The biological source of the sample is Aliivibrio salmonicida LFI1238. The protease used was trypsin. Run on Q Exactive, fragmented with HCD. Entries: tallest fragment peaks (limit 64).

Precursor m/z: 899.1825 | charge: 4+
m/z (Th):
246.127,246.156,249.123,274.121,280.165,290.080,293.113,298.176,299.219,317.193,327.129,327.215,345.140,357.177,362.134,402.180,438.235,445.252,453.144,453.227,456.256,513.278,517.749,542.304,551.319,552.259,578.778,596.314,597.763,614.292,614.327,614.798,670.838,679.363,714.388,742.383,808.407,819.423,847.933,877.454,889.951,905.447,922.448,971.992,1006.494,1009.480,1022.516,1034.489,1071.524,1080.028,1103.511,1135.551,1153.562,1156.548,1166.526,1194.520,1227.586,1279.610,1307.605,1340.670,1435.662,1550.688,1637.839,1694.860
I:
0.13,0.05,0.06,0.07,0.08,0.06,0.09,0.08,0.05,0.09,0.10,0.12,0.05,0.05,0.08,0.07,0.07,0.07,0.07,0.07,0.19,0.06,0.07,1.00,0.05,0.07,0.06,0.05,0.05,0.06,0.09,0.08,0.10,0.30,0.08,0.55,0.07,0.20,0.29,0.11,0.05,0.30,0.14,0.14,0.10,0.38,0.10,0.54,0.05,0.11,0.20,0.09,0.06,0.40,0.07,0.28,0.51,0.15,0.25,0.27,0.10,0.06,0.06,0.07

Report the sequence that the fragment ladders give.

Converting the precursor at m/z 899.1825 (4+) to neutral mass gives 3592.701 Da.

y series, reading in from the C-terminus, initial value water plus a proton (19.018):
y2 246.156: +227.138 = a mass that would fit A + R, or L/I + N, or Q + V
y3 317.193: +71.037 = A
y(n) 445.252: +128.059 = a mass that would fit Q, or A + G
y(n) 542.304: +97.052 = P
y(n) 679.363: +137.059 = H
y(n) 808.407: +129.044 = E
y(n) 922.448: +114.041 = N
y(n) 1009.480: +87.032 = S
y(n) 1156.548: +147.068 = F
y(n) 1227.586: +71.038 = A
y(n) 1340.670: +113.084 = L/I
y(n) 1637.839: +297.169 = an unresolved gap
y(n) 1694.860: +57.021 = G
How far from the last y ion to MH+? 1898.85 = an unresolved gap

From a start of one proton (1.007), the b ions read from the N-terminal end:
b(n) 327.215: +326.208 = an unresolved gap
b(n) 456.256: +129.041 = E
b(n) 513.278: +57.022 = G
b(n) 614.327: +101.049 = T
b(n) 742.383: +128.056 = Q
b(n) 905.447: +163.064 = Y
b(n) 1034.489: +129.042 = E
b(n) 1194.520: +160.031 = C(+57.02)
b(n) 1307.605: +113.085 = L/I
b(n) 1435.662: +128.057 = Q
b(n) 1550.688: +115.026 = D

The complement of y 1694.860 lies 349.17 from b 1550.688: an unresolved gap

Result: [326.208]EGTQYEC[Carbamidomethyl]LQD[349.17]G[297.169]LAFSNEHP[128.059]A[227.138], incomplete where a mass is shown. L is written for L/I.

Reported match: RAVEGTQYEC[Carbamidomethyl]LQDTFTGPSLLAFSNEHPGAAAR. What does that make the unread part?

326.208 = RAV (calculated 326.207)
349.17 = TFT (calculated 349.164)
297.169 = PSL (calculated 297.169)
128.059 = GA (calculated 128.059)
227.138 = AR (calculated 227.138)
Whole peptide: calculated 3592.700 Da, measured 3592.701.

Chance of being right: 99%
Annotated peaks: 246.156 -> y2+, 317.193 -> y3+, 445.252 -> y5+, 542.304 -> y6+, 679.363 -> y7+, 808.407 -> y8+, 922.448 -> y9+, 1009.480 -> y10+, 1156.548 -> y11+, 578.778 -> y11++, 1227.586 -> y12+, 614.292 -> y12++, 1340.670 -> y13+, 670.838 -> y13++, 1637.839 -> y16+, 819.423 -> y16++, 1694.860 -> y17+, 847.933 -> y17++, 971.992 -> y19++, 1022.516 -> y20++, 1080.028 -> y21++, 327.215 -> b3+, 456.256 -> b4+, 513.278 -> b5+, 614.327 -> b6+, 742.383 -> b7+, 905.447 -> b8+, 453.227 -> b8++, 1034.489 -> b9+, 517.749 -> b9++, 1194.520 -> b10+, 597.763 -> b10++, 1307.605 -> b11+, 1435.662 -> b12+, 1550.688 -> b13+, 889.951 -> y18-NH3++, 1071.524 -> y21-NH3++, 1135.551 -> y22-NH3++, 596.314 -> b6-H2O+, 299.219 -> a3+, 714.388 -> a7+, 877.454 -> a8+, 1006.494 -> a9+, 1166.526 -> a10+, 1279.610 -> a11+, 246.127 -> internal C[Carbamidomethyl]L-CO, 249.123 -> internal TF, 274.121 -> internal C[Carbamidomethyl]L, 280.165 -> internal PSL-H2O, 290.080 -> internal EC[Carbamidomethyl], 293.113 -> internal YE, 298.176 -> internal PSL, 327.129 -> internal QDT-H2O, 345.140 -> internal QDT, 357.177 -> internal LQD, 402.180 -> internal C[Carbamidomethyl]LQ, 453.144 -> internal YEC[Carbamidomethyl], 614.798 -> y12++ 13C